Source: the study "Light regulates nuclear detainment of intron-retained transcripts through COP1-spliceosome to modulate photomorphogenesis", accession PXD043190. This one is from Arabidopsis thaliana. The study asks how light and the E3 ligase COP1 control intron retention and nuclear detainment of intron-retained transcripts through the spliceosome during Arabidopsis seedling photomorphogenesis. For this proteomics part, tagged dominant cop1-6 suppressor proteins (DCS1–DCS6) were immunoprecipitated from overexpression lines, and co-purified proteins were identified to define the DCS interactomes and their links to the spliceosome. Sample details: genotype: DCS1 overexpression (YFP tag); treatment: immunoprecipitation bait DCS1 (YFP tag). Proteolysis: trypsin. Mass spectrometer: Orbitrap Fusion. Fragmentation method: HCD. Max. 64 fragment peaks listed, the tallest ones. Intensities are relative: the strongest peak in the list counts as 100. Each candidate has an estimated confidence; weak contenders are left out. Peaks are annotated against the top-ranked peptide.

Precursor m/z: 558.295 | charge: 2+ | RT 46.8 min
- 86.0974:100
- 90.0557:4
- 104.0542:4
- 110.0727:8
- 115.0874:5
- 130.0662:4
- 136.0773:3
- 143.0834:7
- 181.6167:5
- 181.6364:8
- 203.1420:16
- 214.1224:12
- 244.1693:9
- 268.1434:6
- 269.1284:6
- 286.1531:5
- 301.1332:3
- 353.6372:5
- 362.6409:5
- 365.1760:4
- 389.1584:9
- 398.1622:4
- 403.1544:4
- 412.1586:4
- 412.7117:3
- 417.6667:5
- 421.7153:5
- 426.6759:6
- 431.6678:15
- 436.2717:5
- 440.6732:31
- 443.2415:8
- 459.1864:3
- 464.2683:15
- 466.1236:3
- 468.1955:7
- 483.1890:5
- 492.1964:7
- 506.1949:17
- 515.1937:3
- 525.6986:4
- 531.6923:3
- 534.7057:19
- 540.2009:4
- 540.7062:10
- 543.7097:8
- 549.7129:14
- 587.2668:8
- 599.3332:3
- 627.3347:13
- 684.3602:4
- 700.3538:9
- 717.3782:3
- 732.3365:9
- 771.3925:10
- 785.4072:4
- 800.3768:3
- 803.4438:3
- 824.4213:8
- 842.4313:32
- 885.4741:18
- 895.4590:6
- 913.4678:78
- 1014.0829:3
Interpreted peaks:
90.0557,y1 +A
203.1420,y2 +I
143.0834,b2 +AA
214.1224,b3 +A
464.2683,b5 +IH
627.3347,b6 +Y
684.3602,b7 +G
785.4072,b8 +T
842.4313,b9 +G
421.7153,b9^2+
913.4678,b10 +A
771.3925,y8-18
824.4213,b9-18
412.7117,b9-18^2+
895.4590,b10-18
115.0874,a2
436.2717,a5
885.4741,a10
301.1332,internal HY
86.0974,immonium L/I
110.0727,immonium H
136.0773,immonium Y
Top candidate: AAAIHYGTGAIA
Est. probability: 0.99
Other contenders: none found
Monoisotopic mass: 1114.5771 Da
Share of listed intensity explained: 55%